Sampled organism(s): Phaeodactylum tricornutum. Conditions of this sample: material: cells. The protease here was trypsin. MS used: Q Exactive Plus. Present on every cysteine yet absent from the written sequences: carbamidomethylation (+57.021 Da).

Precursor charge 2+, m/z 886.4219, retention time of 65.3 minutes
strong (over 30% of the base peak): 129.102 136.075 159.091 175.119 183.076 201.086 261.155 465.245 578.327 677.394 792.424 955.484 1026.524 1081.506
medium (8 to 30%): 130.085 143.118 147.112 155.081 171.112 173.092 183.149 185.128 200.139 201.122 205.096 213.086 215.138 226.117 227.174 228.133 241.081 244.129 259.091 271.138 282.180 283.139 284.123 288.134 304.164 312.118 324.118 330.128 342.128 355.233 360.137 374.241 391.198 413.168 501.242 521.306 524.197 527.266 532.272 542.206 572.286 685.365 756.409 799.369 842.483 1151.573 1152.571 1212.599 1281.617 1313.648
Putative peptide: EAEETWAYDVGFLNK (90%)
Elemental formula: C81H114N18O27; Monoisotopic mass: 1770.8101 Da; Mass error: +10.8 ppm; Explained intensity: 60%; Backbone bonds with an ion: 13 of 14; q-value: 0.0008; Protein match: FAD-binding FR-type domain-containing protein (PTTT1_LOCUS34987, A0A8J9SAR5); Organism: Phaeodactylum tricornutum; Precursor neutral mass: 1770.829 Da; Order not shown by the fragments: E1-A2
Fragment ions: 129.102 y1-H2O, 130.085 y1-NH3, 136.075 imm. Y, 147.112 y1, 159.091 imm. W, 173.092 a2, 183.076 b2-H2O, 200.139 int. LN-CO, 201.086 b2, 205.096 int. GF, 228.133 int. LN, 241.081 int. EE-H2O, 244.129 y2-NH3, 259.091 int. EE, 261.155 y2, 288.134 int. TW, 304.164 int. VGF, 312.118 b3-H2O, 330.128 b3, 342.128 int. EET-H2O, 360.137 int. EET, 374.241 y3, 521.306 y4, 542.206 b5-H2O, 578.327 y5, 677.394 y6, 792.424 y7, 955.484 y8, 1026.524 y9, 1212.599 y10, 1313.648 y11